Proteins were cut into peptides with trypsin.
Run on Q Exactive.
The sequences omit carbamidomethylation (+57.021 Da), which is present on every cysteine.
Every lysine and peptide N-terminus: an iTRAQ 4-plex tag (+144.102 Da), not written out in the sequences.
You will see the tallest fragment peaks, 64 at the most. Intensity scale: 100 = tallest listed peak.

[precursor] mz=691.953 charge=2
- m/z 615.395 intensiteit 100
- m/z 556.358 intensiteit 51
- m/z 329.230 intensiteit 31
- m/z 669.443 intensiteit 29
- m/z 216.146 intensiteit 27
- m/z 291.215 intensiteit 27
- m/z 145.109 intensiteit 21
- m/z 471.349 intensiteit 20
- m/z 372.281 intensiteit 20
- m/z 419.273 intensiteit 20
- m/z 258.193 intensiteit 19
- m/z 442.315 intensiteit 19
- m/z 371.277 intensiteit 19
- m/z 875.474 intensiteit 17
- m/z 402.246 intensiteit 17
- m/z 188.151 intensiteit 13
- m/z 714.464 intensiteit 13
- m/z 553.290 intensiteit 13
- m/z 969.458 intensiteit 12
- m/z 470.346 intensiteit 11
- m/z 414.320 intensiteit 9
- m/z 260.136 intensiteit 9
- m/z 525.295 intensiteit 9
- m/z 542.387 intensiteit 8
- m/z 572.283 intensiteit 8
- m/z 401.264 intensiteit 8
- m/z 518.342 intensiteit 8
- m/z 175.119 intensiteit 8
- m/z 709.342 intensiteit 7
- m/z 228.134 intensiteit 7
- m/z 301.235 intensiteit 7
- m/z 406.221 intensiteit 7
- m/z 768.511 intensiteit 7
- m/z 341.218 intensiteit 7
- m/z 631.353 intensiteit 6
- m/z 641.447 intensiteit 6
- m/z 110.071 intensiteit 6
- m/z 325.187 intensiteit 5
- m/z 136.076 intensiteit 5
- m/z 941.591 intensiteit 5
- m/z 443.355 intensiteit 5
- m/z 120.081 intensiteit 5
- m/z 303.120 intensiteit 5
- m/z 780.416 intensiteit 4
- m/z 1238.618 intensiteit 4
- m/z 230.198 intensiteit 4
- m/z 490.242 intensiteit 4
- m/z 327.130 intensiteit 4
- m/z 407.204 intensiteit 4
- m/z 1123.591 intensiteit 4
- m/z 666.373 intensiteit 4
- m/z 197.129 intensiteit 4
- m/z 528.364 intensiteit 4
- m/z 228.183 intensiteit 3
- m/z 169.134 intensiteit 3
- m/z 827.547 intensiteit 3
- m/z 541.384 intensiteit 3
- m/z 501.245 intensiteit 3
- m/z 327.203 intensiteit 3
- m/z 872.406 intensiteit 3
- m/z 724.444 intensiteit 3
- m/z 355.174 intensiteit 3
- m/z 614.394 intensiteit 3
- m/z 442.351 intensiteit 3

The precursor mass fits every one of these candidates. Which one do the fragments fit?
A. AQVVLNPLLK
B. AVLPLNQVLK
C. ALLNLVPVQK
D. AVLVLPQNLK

Chosen: C (ALLNLVPVQK).

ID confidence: very strong
Fragment matches:
  145.109 tag ion
  169.134 internal VP-CO
  188.151 a1
  197.129 internal VP
  216.146 b1
  228.134 internal LN
  291.215 y1
  301.235 a2
  325.187 internal PVQ
  327.203 internal NLV
  329.230 b2
  341.218 internal LLN
  401.264 y2-H2O
  402.246 y2-NH3
  414.320 a3
  419.273 y2
  442.315 b3
  518.342 y3
  528.364 a4
  556.358 b4
  615.395 y4
  641.447 a5
  669.443 b5
  714.464 y5
  768.511 b6
  827.547 y6
  941.591 y7